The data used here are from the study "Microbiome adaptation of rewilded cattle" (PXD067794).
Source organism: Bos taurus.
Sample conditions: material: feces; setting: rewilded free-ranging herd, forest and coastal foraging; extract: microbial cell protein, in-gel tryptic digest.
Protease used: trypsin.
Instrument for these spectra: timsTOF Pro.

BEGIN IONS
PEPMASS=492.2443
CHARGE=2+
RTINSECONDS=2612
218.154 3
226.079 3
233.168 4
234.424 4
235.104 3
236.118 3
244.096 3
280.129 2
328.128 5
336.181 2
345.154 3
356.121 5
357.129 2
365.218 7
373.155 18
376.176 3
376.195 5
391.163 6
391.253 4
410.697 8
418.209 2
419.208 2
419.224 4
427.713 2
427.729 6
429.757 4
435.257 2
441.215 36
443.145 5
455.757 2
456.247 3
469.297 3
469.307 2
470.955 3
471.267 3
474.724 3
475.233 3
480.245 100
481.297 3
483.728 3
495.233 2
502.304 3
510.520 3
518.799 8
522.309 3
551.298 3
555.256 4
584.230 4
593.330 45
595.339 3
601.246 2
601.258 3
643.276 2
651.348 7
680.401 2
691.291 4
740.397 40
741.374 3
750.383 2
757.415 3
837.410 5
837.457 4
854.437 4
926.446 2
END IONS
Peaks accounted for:
m/z 218.154: y2 +AK
m/z 365.218: y3 +F
m/z 480.245: y4 +N(+0.98)
m/z 593.330: y5 +I
m/z 740.397: y6 +F
m/z 854.437: y7 +N
m/z 427.729: y7^2+
m/z 244.096: b2 +EN
m/z 391.163: b3 +F
m/z 837.410: y7-17
m/z 419.208: y7-17^2+
m/z 226.079: b2-18
m/z 373.155: b3-18
m/z 601.258: b5-18
m/z 483.728: precursor-17^2+
Match: ENFIN(+0.98)FAK 0.99
Modified residues: deamidation on N5; Chemical formula: C46H66N10O14; Theoretical neutral mass: 982.4760 Da; Share of listed intensity explained: 56%; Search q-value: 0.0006; From protein: Lipocalin 2 (LCN2, E1B6Z6); Protein positions: 187-194; Measured neutral mass: 982.474 Da